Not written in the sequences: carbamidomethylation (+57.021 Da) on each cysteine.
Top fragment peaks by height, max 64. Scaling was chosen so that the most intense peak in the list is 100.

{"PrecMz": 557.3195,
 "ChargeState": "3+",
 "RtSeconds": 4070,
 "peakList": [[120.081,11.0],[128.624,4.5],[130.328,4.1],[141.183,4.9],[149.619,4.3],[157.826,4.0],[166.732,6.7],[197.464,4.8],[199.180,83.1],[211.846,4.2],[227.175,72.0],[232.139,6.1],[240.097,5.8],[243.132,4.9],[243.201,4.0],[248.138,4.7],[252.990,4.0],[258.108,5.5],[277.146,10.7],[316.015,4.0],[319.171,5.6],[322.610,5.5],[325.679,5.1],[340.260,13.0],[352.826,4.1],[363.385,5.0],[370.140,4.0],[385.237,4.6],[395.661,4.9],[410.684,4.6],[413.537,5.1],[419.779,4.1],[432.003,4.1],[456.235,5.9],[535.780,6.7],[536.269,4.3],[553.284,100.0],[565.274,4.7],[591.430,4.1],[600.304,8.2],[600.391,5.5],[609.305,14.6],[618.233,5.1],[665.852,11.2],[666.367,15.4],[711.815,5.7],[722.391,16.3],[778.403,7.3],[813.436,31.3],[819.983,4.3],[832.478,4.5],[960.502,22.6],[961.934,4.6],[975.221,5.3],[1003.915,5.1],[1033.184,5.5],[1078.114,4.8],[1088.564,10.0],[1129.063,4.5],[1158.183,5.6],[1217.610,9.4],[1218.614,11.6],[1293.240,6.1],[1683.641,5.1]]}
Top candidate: ILLLEQFFLPHSRG 0.99
Mods: none
Theoretical neutral mass: 1668.9352 Da
Matched intensity: 71%
Ions assigned:
232.139: y2
319.171: y3
456.235: y4
553.284: y5
277.146: y5++
666.367: y6
813.436: y7
960.502: y8
1088.564: y9
1217.610: y10
609.305: y10++
665.852: y11++
722.391: y12++
227.175: b2
340.260: b3
535.780: y9-H2O++
536.269: y9-NH3++
600.304: y10-H2O++
199.180: a2
240.097: internal-EQ-H2O
243.132: internal-LE
258.108: internal-EQ
120.081: immonium F
1218.614: y10 M+1

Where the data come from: The sample material stems from Homo sapiens. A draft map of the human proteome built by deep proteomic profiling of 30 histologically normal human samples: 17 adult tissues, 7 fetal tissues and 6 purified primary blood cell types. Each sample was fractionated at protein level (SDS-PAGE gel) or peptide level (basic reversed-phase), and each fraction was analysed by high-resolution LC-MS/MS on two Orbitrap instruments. Sample conditions: clinical group: histologically normal; time: adult; material: liver; extract: SDS-PAGE gel protein fractionation; method: gel fractionation, LTQ Orbitrap Velos; fraction: 18. Which fragmentation method? HCD.